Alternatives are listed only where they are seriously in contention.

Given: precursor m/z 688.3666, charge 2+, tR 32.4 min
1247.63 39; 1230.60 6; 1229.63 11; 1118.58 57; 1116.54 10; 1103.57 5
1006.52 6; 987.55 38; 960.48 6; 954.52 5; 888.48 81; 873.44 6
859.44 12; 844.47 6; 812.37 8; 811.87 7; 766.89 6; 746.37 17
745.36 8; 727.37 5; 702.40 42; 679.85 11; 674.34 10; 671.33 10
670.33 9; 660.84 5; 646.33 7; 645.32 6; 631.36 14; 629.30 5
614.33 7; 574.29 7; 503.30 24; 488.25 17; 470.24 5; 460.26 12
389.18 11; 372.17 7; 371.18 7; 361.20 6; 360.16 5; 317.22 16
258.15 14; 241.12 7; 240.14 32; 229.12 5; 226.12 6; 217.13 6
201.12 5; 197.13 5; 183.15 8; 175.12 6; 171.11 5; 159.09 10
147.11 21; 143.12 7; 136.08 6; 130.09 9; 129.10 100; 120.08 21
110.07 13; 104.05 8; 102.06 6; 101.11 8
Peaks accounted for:
101.11	a1
102.06	immonium E
104.05	immonium M
129.10	y1-H2O
130.09	y1-NH3
143.12	internal-GL-CO
147.11	y1
159.09	immonium W
171.11	internal-GL
240.14	b2-H2O
241.12	b2-NH3
258.15	b2
317.22	y3
360.16	internal-EMV
371.18	b3-H2O
372.17	b3-NH3
389.18	b3
460.26	a4
470.24	b4-H2O
488.25	b4
503.30	y4
614.33	y5-NH3
631.36	y5
674.34	b5
679.85	parent-NH3 2+
702.40	y6
727.37	b6-H2O
745.36	b6
873.44	b7
888.48	y7
987.55	y8
1116.54	b9
1118.58	y9
1229.63	b10
1230.60	y10-NH3
1247.63	y10
Peptide call: KEMVWAQWGLK
Match probability: 99%
Lower-ranked matches: none
Modified residues: none; Molecular formula: C65H98N16O15S; Precursor mass error: +5.0 ppm; Bonds covered: 10 of 10; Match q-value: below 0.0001; From protein: Heterodisulfide reductase subunit E (C3Y92_17690, A0A4P6HNY6); Precursor neutral mass: 1374.719 Da; Order taken from the database: none

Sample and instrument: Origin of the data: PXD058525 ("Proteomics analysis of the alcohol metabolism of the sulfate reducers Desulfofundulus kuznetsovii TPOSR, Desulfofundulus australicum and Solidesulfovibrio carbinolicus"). Conditions of this sample: material: cells; genotype: wild type; treatment: electron donor: methanol; dose: 20 mM; medium: sulfate basal medium with cobalt and vitamin B12; time: mid-exponential phase. Enzyme: trypsin. For these measurements the instrument was Orbitrap Exploris 480 and fragmentation was done by HCD.